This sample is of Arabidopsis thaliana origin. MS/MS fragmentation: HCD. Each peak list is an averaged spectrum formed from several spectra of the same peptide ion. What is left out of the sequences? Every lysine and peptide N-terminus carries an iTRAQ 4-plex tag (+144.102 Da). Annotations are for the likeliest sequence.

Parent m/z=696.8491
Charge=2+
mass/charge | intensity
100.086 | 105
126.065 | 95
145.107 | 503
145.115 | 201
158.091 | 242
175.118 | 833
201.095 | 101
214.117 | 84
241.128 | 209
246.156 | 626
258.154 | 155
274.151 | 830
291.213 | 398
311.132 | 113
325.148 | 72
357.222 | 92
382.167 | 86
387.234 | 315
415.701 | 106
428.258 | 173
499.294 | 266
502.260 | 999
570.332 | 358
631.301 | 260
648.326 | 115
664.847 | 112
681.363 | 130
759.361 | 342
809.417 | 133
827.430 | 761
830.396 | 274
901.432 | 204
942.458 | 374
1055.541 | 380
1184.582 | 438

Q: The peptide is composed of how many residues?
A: Residue count: 11.

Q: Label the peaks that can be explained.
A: 175.118 -> y1 | 274.151 -> b1 | 387.234 -> b2 | 502.260 -> b3 | 631.301 -> b4 | 759.361 -> b5 | 830.396 -> b6 | 901.432 -> b7 | 158.091 -> y1-NH3 | 258.154 -> y2-CH4SO | 357.222 -> y3-CH4SO | 428.258 -> y4-CH4SO | 499.294 -> y5-CH4SO | 570.332 -> y6-CH4SO | 827.430 -> y8-CH4SO | 942.458 -> y9-CH4SO | 1055.541 -> y10-CH4SO | 246.156 -> a1 | 664.847 -> precursor-CH4SO 2+ | 214.117 -> AAA internal | 145.107 -> whole tag

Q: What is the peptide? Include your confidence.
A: {"ELDEQAAAVM[+15.9949]R": "99%"}

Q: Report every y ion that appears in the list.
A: y1.

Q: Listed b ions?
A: b1, b2, b3, b4, b5, b6 and b7.

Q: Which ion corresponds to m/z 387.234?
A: m/z 387.234 is due to b2, that is, the first 2 residues (EL), charge 1+.